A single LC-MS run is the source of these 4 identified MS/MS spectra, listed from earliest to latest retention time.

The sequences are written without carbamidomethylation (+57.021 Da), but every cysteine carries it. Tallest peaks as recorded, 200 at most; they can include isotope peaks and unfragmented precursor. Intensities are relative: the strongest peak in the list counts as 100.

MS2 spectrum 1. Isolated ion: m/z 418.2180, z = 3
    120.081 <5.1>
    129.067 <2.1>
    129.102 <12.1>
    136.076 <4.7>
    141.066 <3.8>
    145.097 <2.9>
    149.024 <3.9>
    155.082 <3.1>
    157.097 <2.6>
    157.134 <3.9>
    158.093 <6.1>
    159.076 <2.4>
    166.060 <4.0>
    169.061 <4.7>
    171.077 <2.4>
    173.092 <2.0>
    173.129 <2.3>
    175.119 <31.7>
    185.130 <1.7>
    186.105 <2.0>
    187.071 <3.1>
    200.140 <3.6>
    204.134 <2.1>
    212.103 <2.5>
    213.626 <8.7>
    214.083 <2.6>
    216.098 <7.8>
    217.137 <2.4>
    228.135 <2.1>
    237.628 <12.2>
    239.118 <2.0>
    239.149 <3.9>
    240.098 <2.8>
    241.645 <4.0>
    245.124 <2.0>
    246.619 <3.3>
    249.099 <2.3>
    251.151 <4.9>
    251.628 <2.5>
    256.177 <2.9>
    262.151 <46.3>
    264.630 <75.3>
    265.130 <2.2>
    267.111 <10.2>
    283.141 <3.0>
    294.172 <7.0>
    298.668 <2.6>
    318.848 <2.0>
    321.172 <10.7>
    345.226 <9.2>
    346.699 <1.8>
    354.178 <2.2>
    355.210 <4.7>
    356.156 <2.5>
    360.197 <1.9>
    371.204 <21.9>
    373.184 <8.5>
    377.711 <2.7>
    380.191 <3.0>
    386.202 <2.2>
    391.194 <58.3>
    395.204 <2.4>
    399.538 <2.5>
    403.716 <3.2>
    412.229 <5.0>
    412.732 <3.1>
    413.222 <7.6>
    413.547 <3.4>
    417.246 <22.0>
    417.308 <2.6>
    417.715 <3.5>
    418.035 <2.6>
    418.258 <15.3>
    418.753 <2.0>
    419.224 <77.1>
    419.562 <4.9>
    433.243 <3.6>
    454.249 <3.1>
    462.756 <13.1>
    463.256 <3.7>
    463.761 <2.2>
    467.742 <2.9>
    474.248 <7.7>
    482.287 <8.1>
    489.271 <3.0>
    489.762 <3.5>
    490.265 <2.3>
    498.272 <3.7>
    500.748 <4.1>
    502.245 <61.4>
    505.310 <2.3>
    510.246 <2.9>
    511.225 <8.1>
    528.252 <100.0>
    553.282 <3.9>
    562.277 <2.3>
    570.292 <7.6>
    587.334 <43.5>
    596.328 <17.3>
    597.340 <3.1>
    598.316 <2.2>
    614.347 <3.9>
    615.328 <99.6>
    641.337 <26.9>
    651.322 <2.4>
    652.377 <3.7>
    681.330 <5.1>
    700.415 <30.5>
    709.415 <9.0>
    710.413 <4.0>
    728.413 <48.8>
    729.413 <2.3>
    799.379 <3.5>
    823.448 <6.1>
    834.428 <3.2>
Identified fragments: 158.093 [y_1-17], 159.076 [a_2], 169.061 [b_2-18], 175.119 [y_1], 187.071 [b_2], 240.098 [b_3-18], 241.645 [y_4(2+)], 298.668 [y_5(2+)], 345.226 [y_3], 346.699 [y_6-17(2+)], 355.210 [y_6(2+)], 403.716 [y_7-17(2+)], 412.229 [y_7(2+)], 412.732 [y_7(2+) iso1], 454.249 [y_8-17(2+)], 462.756 [y_8(2+)], 463.256 [y_8(2+) iso1], 463.761 [y_8(2+) iso2], 482.287 [y_4], 489.271 [y_9-18(2+)], 489.762 [y_9-17(2+)], 490.265 [y_9-17(2+) iso1], 498.272 [y_9(2+)], 596.328 [y_5], 709.415 [y_6], 710.413 [y_6 iso1], 823.448 [y_7]
Likeliest peptide: EGAATNLNHGLR, very likely, 90%
Modified residues: none
Intensity explained: 14%
Backbone bonds with an ion: 9 of 11
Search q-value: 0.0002

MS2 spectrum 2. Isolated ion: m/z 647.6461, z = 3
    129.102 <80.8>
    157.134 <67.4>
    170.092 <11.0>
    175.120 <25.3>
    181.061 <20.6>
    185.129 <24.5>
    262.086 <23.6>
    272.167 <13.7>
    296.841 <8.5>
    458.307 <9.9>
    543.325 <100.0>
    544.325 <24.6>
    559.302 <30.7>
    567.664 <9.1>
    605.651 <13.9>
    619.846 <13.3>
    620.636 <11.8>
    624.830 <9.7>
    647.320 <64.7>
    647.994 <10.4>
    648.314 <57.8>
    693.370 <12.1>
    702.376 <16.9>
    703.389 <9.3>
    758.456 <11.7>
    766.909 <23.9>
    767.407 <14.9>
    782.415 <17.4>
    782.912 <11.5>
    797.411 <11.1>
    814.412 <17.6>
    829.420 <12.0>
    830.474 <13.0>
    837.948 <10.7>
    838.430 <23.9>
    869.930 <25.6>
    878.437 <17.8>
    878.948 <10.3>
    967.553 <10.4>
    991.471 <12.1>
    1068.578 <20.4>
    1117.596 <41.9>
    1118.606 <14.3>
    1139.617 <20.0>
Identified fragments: 175.120 [y_1], 262.086 [b_2], 272.167 [y_5(2+)], 543.325 [y_5], 544.325 [y_5 iso1], 559.302 [y_10(2+)], 758.456 [y_7], 766.909 [y_14(2+)], 767.407 [y_14(2+) iso1], 1117.596 [y_10], 1118.606 [y_10 iso1]
Likeliest peptide: NM[Oxidation]M[Oxidation]GETKPFDSKPGTIR, very likely, 90%
Modified residues: oxidation on M2 and oxidation on M3
Intensity explained: 32%
Backbone bonds with an ion: 6 of 16
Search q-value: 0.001

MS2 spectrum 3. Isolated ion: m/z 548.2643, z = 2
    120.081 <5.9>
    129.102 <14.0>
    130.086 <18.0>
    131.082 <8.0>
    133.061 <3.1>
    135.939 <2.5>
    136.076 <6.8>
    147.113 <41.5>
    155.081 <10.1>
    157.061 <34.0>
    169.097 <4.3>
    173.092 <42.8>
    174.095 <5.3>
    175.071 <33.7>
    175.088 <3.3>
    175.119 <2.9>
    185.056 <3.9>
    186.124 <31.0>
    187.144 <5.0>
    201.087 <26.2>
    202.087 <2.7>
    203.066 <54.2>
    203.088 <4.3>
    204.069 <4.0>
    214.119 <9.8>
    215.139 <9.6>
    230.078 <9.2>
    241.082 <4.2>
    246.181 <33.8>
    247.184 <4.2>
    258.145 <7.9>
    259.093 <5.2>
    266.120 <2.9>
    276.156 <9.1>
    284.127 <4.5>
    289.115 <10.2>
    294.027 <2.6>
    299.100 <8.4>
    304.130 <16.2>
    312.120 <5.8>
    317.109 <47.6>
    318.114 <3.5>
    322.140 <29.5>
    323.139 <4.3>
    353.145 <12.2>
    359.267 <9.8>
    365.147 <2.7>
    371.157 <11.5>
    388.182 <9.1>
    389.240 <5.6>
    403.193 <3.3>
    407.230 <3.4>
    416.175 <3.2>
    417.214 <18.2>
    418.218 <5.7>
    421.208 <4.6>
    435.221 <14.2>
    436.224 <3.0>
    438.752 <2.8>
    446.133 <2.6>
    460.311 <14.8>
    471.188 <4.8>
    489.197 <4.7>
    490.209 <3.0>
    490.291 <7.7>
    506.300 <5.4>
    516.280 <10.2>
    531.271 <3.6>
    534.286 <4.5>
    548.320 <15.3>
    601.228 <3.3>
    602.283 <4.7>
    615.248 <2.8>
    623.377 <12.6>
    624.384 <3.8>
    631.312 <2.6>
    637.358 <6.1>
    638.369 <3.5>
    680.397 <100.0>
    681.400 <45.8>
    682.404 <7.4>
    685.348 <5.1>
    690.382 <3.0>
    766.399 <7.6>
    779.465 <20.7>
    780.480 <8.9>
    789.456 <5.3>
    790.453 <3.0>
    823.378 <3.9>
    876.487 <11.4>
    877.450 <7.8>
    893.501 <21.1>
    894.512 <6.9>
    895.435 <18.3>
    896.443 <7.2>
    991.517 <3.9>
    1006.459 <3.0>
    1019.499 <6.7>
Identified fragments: 120.081 [immonium F], 129.102 [y_1-18], 130.086 [y_1-17], 147.113 [y_1], 173.092 [a_2], 174.095 [a_2 iso1], 201.087 [b_2], 258.145 [y_2-18], 276.156 [y_2], 312.120 [b_3-18], 389.240 [y_3], 490.291 [y_4], 637.358 [y_5], 766.399 [y_6], 895.435 [y_7], 896.443 [y_7 iso1]
Likeliest peptide: AEEEFTIEK, near certain, 99%
Modified residues: none
Intensity explained: 20%
Backbone bonds with an ion: 7 of 8
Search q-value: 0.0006
Probable second peptide in the scan: SDNVKLYEK (2+), giving 203.066 [b_2], 317.109 [b_3], 416.175 [b_4], 680.397 [y_5], 779.465 [y_6]

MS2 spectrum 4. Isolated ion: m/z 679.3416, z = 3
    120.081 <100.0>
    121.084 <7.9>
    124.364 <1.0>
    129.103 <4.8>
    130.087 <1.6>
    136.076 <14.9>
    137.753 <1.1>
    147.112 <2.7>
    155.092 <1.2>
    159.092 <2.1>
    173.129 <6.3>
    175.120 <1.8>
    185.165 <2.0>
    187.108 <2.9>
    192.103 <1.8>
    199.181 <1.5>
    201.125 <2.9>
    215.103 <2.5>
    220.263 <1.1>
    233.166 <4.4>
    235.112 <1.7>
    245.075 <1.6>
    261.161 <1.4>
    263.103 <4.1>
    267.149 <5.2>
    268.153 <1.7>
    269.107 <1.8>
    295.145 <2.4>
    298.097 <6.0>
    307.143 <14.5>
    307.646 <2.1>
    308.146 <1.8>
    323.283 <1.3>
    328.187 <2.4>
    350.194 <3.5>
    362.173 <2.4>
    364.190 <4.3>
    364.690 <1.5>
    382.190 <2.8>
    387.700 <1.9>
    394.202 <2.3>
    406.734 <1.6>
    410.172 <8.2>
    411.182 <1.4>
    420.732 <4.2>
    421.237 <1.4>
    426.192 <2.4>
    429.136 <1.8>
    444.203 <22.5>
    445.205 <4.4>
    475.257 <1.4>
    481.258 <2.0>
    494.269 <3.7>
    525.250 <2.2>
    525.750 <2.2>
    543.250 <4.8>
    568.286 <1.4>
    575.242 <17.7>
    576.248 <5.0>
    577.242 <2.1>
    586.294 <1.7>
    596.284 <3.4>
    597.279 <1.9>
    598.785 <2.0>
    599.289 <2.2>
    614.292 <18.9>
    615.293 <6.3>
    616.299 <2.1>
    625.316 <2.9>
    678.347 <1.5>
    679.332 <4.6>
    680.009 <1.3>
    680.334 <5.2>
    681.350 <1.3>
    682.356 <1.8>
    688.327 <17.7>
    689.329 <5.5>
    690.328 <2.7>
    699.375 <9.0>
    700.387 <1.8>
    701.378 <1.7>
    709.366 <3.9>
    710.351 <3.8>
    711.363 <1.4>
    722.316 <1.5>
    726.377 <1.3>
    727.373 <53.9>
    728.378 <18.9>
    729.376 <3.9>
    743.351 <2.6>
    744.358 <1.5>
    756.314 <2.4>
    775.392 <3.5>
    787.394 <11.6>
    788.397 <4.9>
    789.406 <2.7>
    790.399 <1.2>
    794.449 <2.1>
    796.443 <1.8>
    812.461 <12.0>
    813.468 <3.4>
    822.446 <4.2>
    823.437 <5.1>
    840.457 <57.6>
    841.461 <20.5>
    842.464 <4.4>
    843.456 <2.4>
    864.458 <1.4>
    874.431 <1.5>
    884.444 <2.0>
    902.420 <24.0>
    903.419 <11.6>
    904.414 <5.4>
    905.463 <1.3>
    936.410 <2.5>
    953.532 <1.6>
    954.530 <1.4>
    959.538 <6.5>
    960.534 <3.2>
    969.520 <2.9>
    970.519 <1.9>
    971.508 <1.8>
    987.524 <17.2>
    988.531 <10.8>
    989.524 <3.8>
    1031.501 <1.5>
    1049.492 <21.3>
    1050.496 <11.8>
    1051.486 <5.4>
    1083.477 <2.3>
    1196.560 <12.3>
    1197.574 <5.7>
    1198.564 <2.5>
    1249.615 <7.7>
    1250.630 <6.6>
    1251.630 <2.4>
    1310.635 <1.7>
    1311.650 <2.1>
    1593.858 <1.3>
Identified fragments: 120.081 [immonium F], 121.084 [immonium F iso1], 129.103 [y_1-18], 130.087 [y_1-17], 147.112 [y_1], 187.108 [internal-DV-28], 215.103 [internal-DV], 233.166 [internal-LF-28], 261.161 [internal-LF], 263.103 [internal-FD], 269.107 [internal-MH], 298.097 [internal-HC], 307.143 [y_2], 308.146 [y_2 iso1], 362.173 [internal-FDV], 364.190 [b_6(2+)], 364.690 [b_6(2+) iso1], 420.732 [b_7(2+)], 421.237 [b_7(2+) iso1], 426.192 [y_3-18], 429.136 [internal-MHC], 444.203 [y_3], 445.205 [y_3 iso1], 475.257 [internal-LFDV], 543.250 [b_4], 575.242 [y_4], 576.248 [y_4 iso1], 586.294 [a_5], 596.284 [b_5-18], 598.785 [y_9(2+)], 599.289 [y_9(2+) iso1], 614.292 [b_5], 615.293 [b_5 iso1], 616.299 [b_5 iso2], 699.375 [a_6], 709.366 [b_6-18], 710.351 [b_6-17], 722.316 [y_5], 727.373 [b_6], 728.378 [b_6 iso1], 729.376 [b_6 iso2], 812.461 [a_7], 813.468 [a_7 iso1], 822.446 [b_7-18], 823.437 [b_7-17], 840.457 [b_7], 841.461 [b_7 iso1], 842.464 [b_7 iso2], 936.410 [y_7], 953.532 [b_8], 954.530 [b_8 iso1], 1083.477 [y_8], 1196.560 [y_9]
Likeliest peptide: QREEALILFDVFMHCK, near certain, 99%
Modified residues: only the fixed ones
Intensity explained: 59%
Backbone bonds with an ion: 11 of 15
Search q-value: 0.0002

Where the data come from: Protease: trypsin. Spectra were acquired on Q Exactive HF.